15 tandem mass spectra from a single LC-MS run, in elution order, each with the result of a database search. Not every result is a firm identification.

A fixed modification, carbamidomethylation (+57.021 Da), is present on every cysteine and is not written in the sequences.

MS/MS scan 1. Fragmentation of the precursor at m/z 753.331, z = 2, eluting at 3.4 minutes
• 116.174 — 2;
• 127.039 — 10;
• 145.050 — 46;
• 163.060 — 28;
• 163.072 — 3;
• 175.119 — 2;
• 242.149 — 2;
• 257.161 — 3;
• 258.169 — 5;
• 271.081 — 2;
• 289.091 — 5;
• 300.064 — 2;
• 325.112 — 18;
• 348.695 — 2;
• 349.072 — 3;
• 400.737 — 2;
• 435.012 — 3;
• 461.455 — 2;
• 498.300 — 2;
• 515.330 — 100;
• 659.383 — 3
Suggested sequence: no peptide assigned
Neutral mass: 1504.647 Da

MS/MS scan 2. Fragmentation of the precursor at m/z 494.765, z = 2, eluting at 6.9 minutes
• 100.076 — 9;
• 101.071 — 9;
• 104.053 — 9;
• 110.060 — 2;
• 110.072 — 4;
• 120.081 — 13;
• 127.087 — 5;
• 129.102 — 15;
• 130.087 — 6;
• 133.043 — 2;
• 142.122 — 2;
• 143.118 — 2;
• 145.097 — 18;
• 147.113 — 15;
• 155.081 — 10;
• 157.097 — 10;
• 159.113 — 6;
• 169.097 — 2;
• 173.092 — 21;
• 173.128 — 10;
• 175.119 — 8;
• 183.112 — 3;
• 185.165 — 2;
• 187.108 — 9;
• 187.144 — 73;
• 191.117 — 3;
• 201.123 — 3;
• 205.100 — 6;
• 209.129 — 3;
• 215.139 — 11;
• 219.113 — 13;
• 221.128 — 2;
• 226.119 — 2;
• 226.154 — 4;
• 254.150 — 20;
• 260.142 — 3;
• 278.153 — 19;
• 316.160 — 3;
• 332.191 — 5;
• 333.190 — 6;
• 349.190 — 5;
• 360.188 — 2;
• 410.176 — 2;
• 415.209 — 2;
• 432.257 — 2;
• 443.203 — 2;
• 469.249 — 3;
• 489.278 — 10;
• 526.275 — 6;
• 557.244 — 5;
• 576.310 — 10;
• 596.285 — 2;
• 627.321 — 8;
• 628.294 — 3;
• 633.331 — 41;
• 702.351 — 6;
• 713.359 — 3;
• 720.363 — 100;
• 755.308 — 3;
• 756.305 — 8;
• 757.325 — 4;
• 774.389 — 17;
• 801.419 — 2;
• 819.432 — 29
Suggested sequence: TIFTGHNAK, probable, 95%
Intensity explained: 28%
Bond coverage: 6 of 8
Neutral mass: 987.515 Da
Peak annotations: 147.11 y1; 332.19 y3; 469.25 y4; 526.28 y5; 627.32 y6; 774.39 y7; 215.14 b2; 129.10 y1-H2O; 130.09 y1-NH3; 201.12 y2-NH3; 187.14 a2; 410.18 internal TGHN; 443.20 internal FTGH; 110.07 Imm-H; 120.08 Imm-F

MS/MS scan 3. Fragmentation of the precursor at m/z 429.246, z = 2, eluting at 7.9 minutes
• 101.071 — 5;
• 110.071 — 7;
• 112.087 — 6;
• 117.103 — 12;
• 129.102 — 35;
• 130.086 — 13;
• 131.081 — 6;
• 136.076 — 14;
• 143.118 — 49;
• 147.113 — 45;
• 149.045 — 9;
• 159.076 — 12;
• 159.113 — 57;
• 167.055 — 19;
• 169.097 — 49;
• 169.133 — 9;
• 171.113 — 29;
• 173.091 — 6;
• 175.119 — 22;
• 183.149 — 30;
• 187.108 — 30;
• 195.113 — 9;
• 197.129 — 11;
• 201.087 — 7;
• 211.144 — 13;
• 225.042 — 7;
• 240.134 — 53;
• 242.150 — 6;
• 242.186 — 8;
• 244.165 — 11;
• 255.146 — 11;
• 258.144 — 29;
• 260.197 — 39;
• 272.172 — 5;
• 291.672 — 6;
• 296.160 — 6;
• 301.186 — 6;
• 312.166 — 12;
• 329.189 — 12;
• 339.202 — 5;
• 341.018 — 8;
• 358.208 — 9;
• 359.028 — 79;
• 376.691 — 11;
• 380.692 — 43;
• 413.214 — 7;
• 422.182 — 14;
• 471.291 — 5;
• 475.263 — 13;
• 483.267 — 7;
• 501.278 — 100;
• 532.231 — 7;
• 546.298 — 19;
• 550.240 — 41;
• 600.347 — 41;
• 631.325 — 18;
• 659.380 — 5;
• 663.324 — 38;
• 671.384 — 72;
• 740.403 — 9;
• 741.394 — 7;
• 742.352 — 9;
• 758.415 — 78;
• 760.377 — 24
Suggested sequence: VSPVDGKR, possible, 55%
Neutral mass: 856.477 Da
Peak annotations: 175.12 y1; 475.26 y4; 671.38 y6; 758.42 y7; 187.11 b2; 740.40 y7-H2O; 741.39 y7-NH3; 169.10 b2-H2O; 159.11 a2; 112.09 Imm-R-NH3

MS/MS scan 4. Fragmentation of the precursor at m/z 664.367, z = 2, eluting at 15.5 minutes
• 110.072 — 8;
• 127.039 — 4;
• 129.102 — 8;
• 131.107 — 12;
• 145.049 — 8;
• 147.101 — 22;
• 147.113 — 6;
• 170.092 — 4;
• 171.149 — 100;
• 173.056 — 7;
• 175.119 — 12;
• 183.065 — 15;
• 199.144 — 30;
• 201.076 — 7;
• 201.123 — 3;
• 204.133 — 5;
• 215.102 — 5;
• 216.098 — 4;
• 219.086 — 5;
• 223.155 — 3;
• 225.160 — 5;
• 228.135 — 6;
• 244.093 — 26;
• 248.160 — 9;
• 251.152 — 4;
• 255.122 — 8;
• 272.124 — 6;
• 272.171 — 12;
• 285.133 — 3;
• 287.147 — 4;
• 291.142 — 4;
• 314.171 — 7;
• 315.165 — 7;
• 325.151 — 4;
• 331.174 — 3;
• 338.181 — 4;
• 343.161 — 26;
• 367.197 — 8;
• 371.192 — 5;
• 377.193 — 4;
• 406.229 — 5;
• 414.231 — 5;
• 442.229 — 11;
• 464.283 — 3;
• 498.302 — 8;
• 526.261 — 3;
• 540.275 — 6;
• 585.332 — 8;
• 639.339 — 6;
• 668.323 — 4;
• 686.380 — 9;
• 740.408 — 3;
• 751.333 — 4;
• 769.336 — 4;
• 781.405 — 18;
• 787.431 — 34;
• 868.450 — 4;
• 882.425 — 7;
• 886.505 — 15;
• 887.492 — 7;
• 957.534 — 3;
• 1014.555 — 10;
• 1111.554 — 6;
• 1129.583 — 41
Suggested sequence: unknown
Neutral mass: 1326.719 Da

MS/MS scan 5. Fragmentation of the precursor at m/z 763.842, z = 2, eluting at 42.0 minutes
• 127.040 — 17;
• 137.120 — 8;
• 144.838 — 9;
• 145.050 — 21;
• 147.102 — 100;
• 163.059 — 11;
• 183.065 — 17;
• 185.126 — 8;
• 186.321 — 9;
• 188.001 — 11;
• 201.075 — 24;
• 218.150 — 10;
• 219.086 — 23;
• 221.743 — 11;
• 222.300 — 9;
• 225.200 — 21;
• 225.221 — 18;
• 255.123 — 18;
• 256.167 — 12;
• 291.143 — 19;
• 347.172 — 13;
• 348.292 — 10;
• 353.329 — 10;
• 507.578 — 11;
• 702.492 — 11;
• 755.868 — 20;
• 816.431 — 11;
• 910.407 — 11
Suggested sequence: not identified
Neutral mass: 1525.669 Da

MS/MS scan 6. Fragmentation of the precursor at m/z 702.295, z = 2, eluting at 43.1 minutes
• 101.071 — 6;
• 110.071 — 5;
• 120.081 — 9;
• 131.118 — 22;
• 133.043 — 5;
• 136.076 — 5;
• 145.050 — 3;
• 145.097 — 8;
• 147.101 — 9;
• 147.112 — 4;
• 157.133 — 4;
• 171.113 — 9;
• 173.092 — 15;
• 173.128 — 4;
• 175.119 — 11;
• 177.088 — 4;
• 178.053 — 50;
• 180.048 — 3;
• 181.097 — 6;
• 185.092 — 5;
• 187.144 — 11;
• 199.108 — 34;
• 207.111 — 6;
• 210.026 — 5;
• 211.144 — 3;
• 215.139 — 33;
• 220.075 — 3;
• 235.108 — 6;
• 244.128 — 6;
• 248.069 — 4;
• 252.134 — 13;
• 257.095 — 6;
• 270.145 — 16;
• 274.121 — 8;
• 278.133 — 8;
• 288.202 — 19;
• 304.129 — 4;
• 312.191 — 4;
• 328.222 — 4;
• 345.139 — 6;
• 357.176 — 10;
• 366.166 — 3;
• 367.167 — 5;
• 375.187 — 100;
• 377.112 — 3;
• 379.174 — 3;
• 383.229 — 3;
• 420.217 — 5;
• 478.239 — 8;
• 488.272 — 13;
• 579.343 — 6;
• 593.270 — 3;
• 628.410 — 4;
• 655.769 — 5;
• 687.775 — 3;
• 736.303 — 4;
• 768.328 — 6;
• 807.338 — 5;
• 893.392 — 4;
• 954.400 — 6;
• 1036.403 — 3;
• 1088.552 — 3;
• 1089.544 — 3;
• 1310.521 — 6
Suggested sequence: no reliable match
Neutral mass: 1402.575 Da

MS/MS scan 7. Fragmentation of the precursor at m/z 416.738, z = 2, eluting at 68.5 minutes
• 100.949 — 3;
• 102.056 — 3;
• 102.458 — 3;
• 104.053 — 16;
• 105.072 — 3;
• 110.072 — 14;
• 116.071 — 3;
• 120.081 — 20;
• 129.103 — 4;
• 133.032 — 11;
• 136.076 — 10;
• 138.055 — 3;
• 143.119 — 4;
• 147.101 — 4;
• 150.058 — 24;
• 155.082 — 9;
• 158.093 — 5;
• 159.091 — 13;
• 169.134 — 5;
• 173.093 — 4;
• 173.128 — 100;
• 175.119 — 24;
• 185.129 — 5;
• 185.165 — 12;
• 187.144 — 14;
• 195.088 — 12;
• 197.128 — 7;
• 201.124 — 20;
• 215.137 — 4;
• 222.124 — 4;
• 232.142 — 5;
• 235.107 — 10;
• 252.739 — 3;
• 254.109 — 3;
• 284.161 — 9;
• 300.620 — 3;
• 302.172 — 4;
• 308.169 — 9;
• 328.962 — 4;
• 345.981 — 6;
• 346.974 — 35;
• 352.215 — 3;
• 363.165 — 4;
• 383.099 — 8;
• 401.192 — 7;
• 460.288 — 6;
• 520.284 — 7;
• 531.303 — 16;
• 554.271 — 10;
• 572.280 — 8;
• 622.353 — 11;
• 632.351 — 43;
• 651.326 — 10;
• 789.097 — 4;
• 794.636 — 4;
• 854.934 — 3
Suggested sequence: SLTLWGR, unlikely, 25%
Neutral mass: 831.461 Da
Peak annotations: 175.12 y1; 232.14 y2; 531.30 y4; 632.35 y5; 201.12 b2; 302.17 b3; 158.09 y1-NH3; 401.19 y3-NH3; 308.17 y5-NH3^2; 284.16 b3-H2O; 173.13 a2; 187.14 internal LT-CO; 197.13 internal LT-H2O; 215.14 internal LT; 159.09 Imm-W

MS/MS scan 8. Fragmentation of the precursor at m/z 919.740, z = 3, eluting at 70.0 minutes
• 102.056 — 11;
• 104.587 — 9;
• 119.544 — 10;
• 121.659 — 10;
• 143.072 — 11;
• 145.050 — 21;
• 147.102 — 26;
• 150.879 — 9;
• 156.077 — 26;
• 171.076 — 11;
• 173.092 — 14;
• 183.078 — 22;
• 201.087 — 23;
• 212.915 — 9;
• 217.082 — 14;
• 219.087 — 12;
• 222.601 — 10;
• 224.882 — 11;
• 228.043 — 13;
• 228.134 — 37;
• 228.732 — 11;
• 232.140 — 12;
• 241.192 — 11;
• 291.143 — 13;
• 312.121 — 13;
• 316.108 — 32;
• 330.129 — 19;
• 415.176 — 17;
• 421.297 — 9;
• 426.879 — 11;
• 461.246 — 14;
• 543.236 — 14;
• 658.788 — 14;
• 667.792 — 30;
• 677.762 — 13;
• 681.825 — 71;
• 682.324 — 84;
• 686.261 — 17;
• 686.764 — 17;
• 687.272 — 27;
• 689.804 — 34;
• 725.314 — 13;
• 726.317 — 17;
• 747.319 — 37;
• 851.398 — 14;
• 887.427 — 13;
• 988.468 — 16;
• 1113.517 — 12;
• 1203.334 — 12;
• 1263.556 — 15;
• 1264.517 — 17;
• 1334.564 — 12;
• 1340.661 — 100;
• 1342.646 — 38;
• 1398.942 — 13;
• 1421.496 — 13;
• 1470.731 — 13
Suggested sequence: none found
Neutral mass: 2756.198 Da

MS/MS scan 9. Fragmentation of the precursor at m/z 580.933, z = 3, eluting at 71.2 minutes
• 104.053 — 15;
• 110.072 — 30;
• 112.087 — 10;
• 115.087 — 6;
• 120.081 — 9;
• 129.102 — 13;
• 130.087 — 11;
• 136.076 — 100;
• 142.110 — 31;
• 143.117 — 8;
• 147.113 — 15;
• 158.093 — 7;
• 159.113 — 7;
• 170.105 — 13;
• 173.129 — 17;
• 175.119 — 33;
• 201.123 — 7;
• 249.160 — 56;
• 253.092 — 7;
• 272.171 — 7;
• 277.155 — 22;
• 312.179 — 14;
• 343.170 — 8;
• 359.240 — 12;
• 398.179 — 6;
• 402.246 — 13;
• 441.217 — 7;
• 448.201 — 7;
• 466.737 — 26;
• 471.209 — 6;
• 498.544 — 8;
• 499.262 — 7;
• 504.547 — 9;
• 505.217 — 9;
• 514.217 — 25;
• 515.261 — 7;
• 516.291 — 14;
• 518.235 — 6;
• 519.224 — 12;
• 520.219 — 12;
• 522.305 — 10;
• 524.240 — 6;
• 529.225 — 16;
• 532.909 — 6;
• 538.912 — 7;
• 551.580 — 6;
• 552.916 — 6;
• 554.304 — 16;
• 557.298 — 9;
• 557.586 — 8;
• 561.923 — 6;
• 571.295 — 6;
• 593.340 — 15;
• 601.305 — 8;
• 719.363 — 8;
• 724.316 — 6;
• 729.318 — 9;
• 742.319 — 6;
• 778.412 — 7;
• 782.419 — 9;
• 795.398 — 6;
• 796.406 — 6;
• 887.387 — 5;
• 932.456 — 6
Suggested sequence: no peptide assigned
Neutral mass: 1739.777 Da

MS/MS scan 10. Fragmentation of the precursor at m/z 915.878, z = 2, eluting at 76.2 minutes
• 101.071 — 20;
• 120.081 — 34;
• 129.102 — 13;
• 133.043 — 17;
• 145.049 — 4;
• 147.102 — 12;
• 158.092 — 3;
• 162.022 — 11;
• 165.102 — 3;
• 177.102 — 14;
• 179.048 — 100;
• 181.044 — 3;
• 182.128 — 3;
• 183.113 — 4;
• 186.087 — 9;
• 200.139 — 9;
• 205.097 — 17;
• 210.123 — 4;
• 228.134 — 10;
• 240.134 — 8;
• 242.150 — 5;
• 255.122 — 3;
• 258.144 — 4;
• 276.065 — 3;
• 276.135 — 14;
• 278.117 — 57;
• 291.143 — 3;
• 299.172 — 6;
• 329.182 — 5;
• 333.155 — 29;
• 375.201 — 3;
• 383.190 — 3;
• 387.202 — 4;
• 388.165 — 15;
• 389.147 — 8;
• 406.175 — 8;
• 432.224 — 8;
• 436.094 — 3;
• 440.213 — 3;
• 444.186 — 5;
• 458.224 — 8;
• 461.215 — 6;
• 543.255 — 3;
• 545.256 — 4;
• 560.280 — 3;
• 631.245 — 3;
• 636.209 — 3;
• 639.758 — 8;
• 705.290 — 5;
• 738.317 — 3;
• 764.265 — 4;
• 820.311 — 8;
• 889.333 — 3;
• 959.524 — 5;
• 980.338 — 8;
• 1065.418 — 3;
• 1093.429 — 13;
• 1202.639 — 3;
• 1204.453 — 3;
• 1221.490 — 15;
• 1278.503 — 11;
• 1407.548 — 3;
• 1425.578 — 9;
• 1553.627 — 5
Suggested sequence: no peptide assigned
Neutral mass: 1829.741 Da

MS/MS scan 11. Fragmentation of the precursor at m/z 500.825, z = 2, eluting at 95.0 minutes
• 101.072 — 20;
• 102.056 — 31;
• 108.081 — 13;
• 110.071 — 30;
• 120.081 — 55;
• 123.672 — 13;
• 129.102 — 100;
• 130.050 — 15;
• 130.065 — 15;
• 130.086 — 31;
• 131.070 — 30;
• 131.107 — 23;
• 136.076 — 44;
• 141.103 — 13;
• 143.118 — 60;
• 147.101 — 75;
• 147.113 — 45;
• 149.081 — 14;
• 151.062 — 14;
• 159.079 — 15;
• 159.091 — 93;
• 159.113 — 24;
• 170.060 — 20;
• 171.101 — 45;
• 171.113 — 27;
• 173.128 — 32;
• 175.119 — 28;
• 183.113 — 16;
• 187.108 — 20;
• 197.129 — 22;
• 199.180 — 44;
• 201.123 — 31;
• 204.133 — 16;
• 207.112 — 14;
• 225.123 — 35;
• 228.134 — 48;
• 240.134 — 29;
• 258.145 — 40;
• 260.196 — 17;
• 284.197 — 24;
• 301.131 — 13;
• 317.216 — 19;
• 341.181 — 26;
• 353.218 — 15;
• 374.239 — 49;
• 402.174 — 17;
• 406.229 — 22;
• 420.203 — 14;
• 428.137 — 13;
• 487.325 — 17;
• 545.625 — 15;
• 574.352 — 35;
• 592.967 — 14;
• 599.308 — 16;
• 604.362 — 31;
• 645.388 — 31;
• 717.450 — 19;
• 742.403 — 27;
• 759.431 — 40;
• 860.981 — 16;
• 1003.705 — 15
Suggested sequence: GLLLVVTASK, likely, 75%
Neutral mass: 999.635 Da
Peak annotations: 147.11 y1; 406.23 y4; 604.36 y6; 717.45 y7; 171.11 b2; 284.20 b3; 129.10 y1-H2O; 130.09 y1-NH3; 143.12 a2

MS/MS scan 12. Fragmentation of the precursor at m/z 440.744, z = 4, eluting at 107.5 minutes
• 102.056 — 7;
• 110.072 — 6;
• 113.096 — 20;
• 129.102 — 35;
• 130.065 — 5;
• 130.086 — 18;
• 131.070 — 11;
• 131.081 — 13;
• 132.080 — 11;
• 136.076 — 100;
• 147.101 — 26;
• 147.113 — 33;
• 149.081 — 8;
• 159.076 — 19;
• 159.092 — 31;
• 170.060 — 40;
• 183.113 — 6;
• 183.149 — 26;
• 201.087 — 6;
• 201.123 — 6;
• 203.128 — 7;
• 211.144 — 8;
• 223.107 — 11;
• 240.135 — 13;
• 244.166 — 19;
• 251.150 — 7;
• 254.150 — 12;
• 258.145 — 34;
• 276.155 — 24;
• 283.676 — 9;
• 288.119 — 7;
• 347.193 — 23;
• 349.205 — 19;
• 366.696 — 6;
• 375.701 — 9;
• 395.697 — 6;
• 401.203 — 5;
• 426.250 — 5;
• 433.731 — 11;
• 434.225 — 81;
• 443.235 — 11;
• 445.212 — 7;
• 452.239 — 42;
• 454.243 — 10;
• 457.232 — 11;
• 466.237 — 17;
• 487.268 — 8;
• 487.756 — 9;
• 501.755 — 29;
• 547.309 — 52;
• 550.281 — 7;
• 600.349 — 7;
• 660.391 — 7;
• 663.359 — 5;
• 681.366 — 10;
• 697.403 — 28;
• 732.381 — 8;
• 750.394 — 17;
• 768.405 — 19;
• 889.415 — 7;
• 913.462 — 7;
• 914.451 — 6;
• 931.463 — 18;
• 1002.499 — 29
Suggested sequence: no reliable match
Neutral mass: 1758.947 Da

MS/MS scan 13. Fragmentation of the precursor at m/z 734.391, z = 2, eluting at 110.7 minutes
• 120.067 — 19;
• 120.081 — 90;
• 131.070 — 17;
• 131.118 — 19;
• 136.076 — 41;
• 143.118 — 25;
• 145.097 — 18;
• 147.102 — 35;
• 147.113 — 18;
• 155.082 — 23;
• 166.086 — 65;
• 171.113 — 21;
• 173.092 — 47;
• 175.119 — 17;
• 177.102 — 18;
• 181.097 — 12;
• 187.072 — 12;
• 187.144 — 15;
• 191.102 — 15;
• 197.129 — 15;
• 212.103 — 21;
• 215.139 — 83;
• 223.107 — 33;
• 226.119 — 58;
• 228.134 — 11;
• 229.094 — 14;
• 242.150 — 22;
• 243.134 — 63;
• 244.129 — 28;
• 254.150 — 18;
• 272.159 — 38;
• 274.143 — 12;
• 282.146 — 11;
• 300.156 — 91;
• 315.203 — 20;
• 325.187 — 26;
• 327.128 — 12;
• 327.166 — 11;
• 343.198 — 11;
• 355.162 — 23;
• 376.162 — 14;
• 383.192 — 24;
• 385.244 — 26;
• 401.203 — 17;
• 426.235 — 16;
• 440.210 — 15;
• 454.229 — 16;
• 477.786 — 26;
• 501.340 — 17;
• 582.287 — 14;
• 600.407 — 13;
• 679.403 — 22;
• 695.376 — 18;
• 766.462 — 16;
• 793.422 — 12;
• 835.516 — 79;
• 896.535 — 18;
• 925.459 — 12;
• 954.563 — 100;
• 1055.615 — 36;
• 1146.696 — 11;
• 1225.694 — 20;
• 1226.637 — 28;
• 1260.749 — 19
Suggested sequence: unassigned
Neutral mass: 1466.767 Da
Part of the spectrum fits: LEGLTPEQVQLLK [z=2] - 147.11 y1; 243.13 b2; 300.16 b3; 501.34 y4; 600.41 y5; 954.56 y8; 1055.62 y9

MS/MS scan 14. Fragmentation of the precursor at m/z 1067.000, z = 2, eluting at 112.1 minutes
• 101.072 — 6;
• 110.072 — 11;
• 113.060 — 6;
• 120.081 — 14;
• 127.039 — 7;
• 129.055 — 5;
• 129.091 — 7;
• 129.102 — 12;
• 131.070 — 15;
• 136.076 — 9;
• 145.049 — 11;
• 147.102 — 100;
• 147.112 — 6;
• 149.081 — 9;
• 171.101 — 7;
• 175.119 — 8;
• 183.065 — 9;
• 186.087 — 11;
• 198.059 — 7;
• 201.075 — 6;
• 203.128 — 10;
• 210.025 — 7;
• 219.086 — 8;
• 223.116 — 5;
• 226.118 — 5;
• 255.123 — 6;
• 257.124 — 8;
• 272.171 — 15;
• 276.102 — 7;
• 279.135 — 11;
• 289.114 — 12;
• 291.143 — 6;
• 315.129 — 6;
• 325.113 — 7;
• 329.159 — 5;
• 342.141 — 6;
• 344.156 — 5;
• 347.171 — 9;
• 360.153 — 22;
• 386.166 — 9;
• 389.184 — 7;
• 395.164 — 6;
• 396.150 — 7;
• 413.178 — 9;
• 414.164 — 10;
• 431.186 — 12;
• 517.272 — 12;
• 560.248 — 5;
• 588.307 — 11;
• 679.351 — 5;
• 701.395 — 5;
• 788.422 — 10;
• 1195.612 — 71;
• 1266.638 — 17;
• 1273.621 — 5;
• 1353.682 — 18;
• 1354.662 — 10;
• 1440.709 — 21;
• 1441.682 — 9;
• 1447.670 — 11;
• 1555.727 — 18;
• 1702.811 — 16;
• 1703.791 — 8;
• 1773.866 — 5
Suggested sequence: unidentified
Neutral mass: 2131.985 Da

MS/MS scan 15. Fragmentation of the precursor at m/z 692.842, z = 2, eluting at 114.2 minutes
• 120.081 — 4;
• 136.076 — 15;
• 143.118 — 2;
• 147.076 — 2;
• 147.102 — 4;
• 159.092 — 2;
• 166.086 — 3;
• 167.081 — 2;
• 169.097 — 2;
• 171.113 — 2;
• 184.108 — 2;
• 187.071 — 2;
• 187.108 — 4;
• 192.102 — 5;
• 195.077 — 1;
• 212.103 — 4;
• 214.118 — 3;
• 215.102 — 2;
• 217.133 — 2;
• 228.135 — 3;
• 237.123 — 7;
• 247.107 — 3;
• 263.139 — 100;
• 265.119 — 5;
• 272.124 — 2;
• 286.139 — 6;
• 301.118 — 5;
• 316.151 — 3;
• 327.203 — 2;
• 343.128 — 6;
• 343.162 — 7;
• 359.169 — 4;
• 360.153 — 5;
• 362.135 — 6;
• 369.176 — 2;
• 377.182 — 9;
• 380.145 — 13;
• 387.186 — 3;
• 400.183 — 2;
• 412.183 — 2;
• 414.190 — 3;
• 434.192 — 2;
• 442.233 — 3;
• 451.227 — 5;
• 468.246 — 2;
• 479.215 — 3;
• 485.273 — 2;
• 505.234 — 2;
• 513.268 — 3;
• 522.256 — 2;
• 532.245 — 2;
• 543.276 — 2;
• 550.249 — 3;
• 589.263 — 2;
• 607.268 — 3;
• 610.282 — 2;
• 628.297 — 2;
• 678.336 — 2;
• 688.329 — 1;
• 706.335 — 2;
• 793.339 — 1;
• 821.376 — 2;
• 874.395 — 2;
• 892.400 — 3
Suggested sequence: no peptide assigned
Neutral mass: 1383.669 Da

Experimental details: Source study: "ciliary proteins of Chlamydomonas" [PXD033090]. The sample is from Chlamydomonas reinhardtii. Conditions of this sample: strain: 21gr (CC-1690, mt+); genotype: wild type; material: cilia. The protease used was trypsin. Precursors were fragmented using HCD; instrument: Q Exactive HF.